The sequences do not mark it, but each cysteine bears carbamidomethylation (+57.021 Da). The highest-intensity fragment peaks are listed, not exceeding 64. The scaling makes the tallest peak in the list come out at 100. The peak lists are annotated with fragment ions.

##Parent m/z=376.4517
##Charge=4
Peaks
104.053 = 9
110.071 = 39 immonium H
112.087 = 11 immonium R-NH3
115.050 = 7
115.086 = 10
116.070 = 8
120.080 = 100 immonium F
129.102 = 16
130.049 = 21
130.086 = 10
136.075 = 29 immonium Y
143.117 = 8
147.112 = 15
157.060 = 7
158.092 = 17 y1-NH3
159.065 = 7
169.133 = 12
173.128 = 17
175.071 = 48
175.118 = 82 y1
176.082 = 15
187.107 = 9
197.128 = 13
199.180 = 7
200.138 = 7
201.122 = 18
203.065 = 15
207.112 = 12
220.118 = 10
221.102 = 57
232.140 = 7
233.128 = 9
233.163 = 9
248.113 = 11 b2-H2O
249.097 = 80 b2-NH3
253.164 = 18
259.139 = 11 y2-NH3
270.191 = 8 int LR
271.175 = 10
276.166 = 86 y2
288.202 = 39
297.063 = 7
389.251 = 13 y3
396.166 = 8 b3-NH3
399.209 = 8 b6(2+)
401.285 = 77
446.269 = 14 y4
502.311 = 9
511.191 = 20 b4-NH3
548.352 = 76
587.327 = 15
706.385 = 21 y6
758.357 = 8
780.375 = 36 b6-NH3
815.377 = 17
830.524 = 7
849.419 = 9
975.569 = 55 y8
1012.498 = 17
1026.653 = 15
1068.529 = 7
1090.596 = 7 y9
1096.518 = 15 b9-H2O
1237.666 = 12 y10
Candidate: QHFDLRPYGITR (secure, 99%)
Molecular formula: C68H103N21O18; Monoisotopic mass: 1501.7790 Da; Error: -0.9 ppm; Matched intensity: 49%; Bond coverage: 8 of 11; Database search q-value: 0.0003; Neutral mass: 1501.778 Da

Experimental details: Digestion of the proteins employed trypsin. For these measurements the instrument was Q Exactive. Fragments with a clear isotope pattern were recalculated as singly charged ions.